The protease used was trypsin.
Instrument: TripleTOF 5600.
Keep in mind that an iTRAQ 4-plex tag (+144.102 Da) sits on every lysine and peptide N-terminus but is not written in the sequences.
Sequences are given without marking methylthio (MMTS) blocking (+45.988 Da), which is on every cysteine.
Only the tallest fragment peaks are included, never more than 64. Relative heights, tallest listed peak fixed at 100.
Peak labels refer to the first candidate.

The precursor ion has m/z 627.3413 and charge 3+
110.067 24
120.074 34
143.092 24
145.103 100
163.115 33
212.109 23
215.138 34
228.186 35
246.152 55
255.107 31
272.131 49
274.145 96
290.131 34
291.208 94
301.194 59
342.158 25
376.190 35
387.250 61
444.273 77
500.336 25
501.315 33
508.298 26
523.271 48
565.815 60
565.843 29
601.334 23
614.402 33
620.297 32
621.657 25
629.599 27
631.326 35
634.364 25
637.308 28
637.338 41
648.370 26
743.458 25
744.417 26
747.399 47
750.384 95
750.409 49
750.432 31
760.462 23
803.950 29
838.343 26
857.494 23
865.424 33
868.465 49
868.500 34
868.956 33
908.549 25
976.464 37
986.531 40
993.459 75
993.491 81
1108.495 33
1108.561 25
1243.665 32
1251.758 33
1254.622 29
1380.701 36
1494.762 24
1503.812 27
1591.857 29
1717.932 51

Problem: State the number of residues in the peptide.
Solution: 13 residues in total.

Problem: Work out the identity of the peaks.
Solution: 376.190: y3; 523.271: y4; 637.308: y5; 750.384: y6; 865.424: y7; 993.459: y8; 1108.495: y9; 1380.701: y10; 747.399: y11++; 803.950: y12++; 444.273: b5++; 508.298: b6++; 565.815: b7++; 1591.857: b11; 272.131: y2-NH3; 976.464: y8-NH3; 744.417: b10-NH3++; 621.657: precursor-NH3+++; 501.315: int. LKD; 614.402: int. ILKD

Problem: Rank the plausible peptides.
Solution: EILKDQDINFSNR
Assignment confidence: near certain

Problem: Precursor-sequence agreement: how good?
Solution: The error is -1.2 ppm relative to the theoretical m/z of 627.3420.

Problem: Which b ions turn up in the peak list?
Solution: b5, b6, b7 and b11.